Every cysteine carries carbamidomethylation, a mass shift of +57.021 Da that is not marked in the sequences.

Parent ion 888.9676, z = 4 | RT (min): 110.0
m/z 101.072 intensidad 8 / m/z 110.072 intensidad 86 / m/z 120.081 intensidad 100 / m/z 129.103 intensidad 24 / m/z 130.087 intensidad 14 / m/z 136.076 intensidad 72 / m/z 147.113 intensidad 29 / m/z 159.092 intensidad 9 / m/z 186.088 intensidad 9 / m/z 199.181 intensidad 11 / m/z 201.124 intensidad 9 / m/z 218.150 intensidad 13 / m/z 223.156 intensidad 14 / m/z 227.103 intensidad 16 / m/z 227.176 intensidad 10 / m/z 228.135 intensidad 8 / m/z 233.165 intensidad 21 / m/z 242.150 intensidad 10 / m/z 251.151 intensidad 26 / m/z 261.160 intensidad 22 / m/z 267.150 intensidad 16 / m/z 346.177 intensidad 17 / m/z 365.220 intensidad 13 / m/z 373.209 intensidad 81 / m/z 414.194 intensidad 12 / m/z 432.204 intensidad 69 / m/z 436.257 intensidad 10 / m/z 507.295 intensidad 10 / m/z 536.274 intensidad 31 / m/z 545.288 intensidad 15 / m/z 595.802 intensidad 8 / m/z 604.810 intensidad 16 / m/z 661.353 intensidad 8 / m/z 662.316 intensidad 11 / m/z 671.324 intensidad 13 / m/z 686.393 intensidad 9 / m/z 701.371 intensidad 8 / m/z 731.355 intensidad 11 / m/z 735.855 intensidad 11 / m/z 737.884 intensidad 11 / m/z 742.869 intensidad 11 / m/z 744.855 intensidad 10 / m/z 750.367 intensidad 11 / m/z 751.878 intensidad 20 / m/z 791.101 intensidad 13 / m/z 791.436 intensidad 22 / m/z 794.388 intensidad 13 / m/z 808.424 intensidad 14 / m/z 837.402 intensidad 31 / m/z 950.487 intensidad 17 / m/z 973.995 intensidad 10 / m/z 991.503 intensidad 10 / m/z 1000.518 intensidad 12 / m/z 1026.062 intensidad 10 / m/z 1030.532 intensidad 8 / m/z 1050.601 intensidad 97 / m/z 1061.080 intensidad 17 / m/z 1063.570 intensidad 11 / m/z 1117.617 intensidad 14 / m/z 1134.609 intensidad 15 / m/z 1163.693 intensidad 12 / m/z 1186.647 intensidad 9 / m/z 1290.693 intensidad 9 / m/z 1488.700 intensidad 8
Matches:
1. IFLENLEHEDTFVYLSAIQGVALLSDVYPEK, probability 90%
Molecular formula: C165H250N36O51; Intensity explained: 56%; Organism: Homo sapiens; Observed mass: 3551.841 Da; Order not shown by the fragments: I1-F2, L3-T11, Y14-Q19, G20-V21, D26-V27, P29-E30
Labelled peaks:
147.113: y1
373.209: y3
536.274: y4
750.367: y6
837.402: y7
950.487: y8
1063.570: y9
1134.609: y10
1290.693: y12
261.160: b2
671.324: b11^2
1488.700: b12
744.855: b12^2
794.388: b13^2
129.103: y1-H2O
130.087: y1-NH3
701.371: y13-NH3^2
662.316: b11-H2O^2
735.855: b12-H2O^2
233.165: a2
186.088: int. QG
199.181: int. LL-CO
201.124: int. LS
227.103: int. PE
227.176: int. LL
228.135: int. NL
242.150: int. IQ
101.072: immonium Q
110.072: immonium H
120.081: immonium F
136.076: immonium Y
Probable co-eluting peptide: FFHLADLFLSSSHLPAYLVAAFAK/3 at m/z 889.15, with y2 218.150, y3 365.220, b3 432.204, y4 436.257, y5 507.295, b4 545.288, b6 731.355, b8 991.503, y10 1050.601, y11 1163.693

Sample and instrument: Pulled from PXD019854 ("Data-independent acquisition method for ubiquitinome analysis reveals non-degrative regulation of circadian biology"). Species of origin: Homo sapiens. The study develops a data-independent acquisition workflow for antibody-enriched diGly (ubiquitin remnant) peptides and applies it to TNF signaling and the circadian ubiquitinome in human cell lines. Recorded for this sample: strain: U2OS; material: cells; treatment: MG132 (proteasome inhibitor); dose: 10 µM; time: 4 h; medium: DMEM with 10% fetal bovine serum; extract: diGly (K-ε-GG) antibody enrichment; fraction: pool P1. Enzymatic digestion was performed using trypsin. For these measurements the instrument was Q Exactive and fragmentation was done by HCD.